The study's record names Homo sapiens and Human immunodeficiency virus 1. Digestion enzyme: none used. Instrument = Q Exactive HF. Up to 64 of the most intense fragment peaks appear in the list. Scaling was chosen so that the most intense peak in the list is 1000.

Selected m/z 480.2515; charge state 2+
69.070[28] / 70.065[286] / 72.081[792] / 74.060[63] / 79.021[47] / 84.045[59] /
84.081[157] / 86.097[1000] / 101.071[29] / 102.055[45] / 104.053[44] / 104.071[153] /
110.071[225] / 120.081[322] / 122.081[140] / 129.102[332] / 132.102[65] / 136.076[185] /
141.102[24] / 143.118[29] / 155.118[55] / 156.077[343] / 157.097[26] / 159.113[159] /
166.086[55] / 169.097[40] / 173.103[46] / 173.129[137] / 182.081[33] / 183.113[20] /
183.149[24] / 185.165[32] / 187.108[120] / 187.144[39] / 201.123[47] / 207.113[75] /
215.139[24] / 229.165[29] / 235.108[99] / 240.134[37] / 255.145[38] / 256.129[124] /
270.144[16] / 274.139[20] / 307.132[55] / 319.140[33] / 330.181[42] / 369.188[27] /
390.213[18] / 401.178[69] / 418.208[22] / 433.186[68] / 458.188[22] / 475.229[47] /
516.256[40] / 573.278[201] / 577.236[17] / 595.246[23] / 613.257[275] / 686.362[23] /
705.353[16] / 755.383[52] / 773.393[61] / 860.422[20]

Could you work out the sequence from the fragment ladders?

With m/z 480.2515 and charge 2+, the precursor has a neutral mass of 958.488 Da.

y ions, from the C-terminus, starting at water plus a proton (19.018):
y1 156.077: +137.059 = H
y2 255.145: +99.068 = V
y3 369.188: +114.043 = N
y4 516.256: +147.068 = F
y5 573.278: +57.022 = G
y6 686.362: +113.084 = L/I
y7 773.393: +87.031 = S
y8 860.422: +87.029 = S
Going from the last y ion to the whole peptide (MH+): 99.07 = V

Stepping through the b ions from the N-terminus, beginning from a proton (1.007):
b2 187.108: +186.101 = a gap that may be S + V (this step gives no order)
b3 274.139: +87.031 = S
b ion 705.353: +431.214 = an open gap
Step from the last b ion to MH+ less water: 236.13 = a gap that may be H + V (this step gives no order)

The assignment is VSSLGFNVH, and calculation gives its mass as 958.487 Da. The masses do not tell L from I, so that choice is not read from the ladders.

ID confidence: 99%
Annotation:
mz,ion
156.08,y1
255.15,y2
369.19,y3
516.26,y4
573.28,y5
686.36,y6
773.39,y7
860.42,y8
187.11,b2
274.14,b3
705.35,b7
755.38,y7-H2O
169.10,b2-H2O
256.13,b3-H2O
159.11,a2
173.13,internal SL-CO
183.11,internal SL-H2O
201.12,internal SL
319.14,internal GFN
418.21,internal GFNV
72.08,Imm-V
86.10,Imm-L/I
110.07,Imm-H
120.08,Imm-F